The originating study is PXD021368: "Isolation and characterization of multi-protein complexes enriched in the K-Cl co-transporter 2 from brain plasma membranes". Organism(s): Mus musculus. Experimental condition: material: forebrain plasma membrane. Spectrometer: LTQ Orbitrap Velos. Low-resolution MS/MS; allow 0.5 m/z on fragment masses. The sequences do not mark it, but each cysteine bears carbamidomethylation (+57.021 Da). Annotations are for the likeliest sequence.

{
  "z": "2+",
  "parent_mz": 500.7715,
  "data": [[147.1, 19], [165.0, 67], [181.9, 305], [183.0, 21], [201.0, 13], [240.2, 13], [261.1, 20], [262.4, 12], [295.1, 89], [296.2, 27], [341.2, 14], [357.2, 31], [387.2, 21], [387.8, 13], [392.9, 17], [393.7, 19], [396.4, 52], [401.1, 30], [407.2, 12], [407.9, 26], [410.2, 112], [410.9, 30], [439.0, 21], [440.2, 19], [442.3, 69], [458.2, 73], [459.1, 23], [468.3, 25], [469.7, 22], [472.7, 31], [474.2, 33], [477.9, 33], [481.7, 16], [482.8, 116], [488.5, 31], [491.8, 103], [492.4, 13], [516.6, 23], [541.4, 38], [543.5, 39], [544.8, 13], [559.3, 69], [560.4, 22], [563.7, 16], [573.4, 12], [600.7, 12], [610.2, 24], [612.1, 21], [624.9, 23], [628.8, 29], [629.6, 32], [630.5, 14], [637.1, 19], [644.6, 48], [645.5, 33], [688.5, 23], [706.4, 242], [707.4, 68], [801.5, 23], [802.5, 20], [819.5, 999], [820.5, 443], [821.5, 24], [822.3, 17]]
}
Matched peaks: 706.4 (y6), 819.5 (y7), 410.2 (y7^2+), 295.1 (b2), 612.1 (b5), 401.1 (b4-H3PO4), 491.8 (prec-H2O^2+), 707.4 (y6 iso1), 820.5 (y7 iso1)
Ranking:
1. T[Phospho]LGFLKNK [moderate]